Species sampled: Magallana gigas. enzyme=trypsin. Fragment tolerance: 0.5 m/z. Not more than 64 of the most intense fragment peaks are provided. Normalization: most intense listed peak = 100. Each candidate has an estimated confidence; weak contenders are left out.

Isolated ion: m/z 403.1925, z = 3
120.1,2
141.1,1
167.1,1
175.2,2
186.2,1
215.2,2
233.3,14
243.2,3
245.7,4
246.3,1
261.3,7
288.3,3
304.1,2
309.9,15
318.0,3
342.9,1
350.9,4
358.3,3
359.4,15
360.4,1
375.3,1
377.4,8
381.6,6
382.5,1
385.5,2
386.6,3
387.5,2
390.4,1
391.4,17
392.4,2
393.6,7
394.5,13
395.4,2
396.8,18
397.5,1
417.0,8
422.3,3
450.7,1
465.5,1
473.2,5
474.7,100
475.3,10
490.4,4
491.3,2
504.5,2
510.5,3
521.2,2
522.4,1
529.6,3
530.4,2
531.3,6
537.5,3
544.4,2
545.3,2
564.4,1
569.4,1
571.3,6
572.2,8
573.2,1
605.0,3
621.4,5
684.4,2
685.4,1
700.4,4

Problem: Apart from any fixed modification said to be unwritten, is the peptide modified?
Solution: No, there is none to report.

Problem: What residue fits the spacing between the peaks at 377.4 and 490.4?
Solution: Subtraction gives 113.0, which matches the residue mass of leucine or isoleucine (L/I) (113.1).

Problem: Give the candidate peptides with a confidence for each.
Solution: EMDDVKLSDR (confidence 99%)

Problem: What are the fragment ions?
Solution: a2 at 233.3; b2-18 at 243.2; b2 at 261.3; y5^2 at 309.9; b3-18 at 358.3; y3 at 377.4; y8^2 at 474.7; y4 at 490.4; b5-18 at 572.2; b5-18 iso1 at 573.2

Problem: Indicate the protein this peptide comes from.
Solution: Succinate dehydrogenase [ubiquinone] flavoprotein subunit, mitochondrial (CGI_10022522, K1R115), residues 677 to 686; number of other genes with the same peptide: 3.

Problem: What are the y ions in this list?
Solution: y3, y4, y5 and y8.